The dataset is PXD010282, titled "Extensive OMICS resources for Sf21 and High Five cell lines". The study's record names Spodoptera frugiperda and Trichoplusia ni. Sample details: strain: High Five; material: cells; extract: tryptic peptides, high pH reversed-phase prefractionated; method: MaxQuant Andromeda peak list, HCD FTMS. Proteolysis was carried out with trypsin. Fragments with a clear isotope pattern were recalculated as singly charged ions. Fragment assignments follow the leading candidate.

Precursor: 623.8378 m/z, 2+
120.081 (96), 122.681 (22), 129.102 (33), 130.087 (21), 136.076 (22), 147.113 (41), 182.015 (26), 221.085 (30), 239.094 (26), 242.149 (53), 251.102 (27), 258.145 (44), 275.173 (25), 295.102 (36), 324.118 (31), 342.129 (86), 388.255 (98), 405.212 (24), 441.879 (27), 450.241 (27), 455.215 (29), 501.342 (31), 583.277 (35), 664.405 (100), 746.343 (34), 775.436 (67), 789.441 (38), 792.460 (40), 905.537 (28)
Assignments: 129.10 y(1)-H2O; 130.09 y(1)-NH3; 136.08 imm. Y; 147.11 y(1); 242.15 LQ internal; 258.15 y(2)-NH3; 275.17 y(2); 324.12 b(3)-H2O; 342.13 b(3); 388.26 y(3); 405.21 LQY internal; 455.22 b(4); 501.34 y(4); 583.28 b(5); 664.41 y(5); 746.34 b(6); 775.44 y(6)-NH3; 792.46 y(6); 905.54 y(7)
Likeliest peptide: (pyro)-QTELQYLLQK
P(correct): 0.99
Mods: cyclisation to pyroglutamate on the N-terminus
Formula: C57H91N13O18
Precursor mass error: +0.4 ppm
Matched intensity: 70%
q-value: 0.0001
Precursor neutral mass: 1245.661 Da
Order taken from the database: Q1-E3